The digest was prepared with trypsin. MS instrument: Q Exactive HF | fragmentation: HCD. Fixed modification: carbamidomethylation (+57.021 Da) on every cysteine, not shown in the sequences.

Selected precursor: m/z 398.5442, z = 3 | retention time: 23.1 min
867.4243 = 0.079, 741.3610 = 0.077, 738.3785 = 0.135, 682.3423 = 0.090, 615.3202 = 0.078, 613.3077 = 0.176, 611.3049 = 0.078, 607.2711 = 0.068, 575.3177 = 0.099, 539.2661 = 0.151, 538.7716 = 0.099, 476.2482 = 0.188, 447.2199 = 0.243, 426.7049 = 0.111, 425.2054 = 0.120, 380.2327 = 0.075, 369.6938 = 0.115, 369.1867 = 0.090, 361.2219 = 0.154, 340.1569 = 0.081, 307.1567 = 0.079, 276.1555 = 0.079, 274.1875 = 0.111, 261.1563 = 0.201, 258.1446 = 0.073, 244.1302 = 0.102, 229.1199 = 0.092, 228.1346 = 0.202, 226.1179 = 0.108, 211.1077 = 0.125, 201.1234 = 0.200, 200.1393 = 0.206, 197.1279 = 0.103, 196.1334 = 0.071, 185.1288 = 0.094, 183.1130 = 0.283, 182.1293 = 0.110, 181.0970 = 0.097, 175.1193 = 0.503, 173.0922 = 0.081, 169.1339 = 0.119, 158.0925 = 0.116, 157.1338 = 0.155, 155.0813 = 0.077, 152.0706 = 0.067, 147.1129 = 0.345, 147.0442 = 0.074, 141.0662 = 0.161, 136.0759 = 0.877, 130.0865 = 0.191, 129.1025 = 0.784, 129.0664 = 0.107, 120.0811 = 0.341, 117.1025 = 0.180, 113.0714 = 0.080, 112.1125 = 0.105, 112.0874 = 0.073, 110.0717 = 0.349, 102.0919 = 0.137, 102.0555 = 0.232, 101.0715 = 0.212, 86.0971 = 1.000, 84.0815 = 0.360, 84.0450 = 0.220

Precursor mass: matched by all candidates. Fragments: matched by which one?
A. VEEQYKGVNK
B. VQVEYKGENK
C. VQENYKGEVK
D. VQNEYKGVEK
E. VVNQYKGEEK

B, which is VQVEYKGENK.

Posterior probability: 0.99
Peak annotations: 136.08 Imm-Y | 129.10 y1-H2O | 84.08 Imm-K-NH3 | 147.11 y1 | 447.22 y4 | 102.06 Imm-E | 84.05 Imm-E-H2O | 101.07 Imm-Q | 200.14 a2 | 228.13 b2 | 261.16 y2 | 130.09 y1-NH3 | 539.27 y9-NH3++ | 738.38 y6 | 211.11 b2-NH3 | 425.21 y7-H2O++ | 369.69 y6++ | 244.13 y2-NH3 | 538.77 y9-H2O++ | 575.32 y5 | 867.42 y7